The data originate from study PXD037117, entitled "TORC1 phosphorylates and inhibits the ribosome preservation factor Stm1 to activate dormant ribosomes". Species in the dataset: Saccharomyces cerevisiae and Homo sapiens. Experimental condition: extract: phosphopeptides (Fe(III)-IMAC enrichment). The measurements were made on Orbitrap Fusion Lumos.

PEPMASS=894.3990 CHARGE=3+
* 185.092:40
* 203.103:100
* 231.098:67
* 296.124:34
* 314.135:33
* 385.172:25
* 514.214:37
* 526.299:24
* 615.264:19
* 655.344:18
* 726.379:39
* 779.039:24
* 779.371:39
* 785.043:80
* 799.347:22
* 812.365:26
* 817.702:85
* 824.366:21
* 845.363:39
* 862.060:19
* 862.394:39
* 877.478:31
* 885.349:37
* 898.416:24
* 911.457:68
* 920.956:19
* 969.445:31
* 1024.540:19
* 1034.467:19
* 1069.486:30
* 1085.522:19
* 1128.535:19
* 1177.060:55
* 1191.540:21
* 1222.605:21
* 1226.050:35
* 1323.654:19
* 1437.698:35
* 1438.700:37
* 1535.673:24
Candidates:
1. TEPSEAETTTVNTES(ph)LGQAEHEIK (fairly confident, 90%)
2. TEPSEAETTTVNT(ph)ESLGQAEHEIK (doubtful, 5%)
The site of the modification is ambiguous.
PTMs: phosphorylation on S15; Backbone bonds with an ion: 11 of 23; Order taken from the database: T1-E2, P3-E5, T8-V11, N12-E14, G17-Q18, H21-K24
Annotation under the best match: y4 (526.299), y5 (655.344), y6 (726.379), y8 (911.457), y9 (1024.540), y10 (1191.540), y13 (1535.673), y17^2 (969.445), y19^2 (1069.486), y22^2 (1226.050), y22^3 (817.702), b2 (231.098), b6 (615.264), y11-H3PO4 (1222.605), y12-H3PO4 (1323.654), y13-H3PO4 (1437.698), y22-H3PO4^2 (1177.060), a2 (203.103), int PS (185.092), int EPS-H2O (296.124), int EPS (314.135), int PSEA (385.172), int PSEAE (514.214), y13-H3PO4+i (1438.700)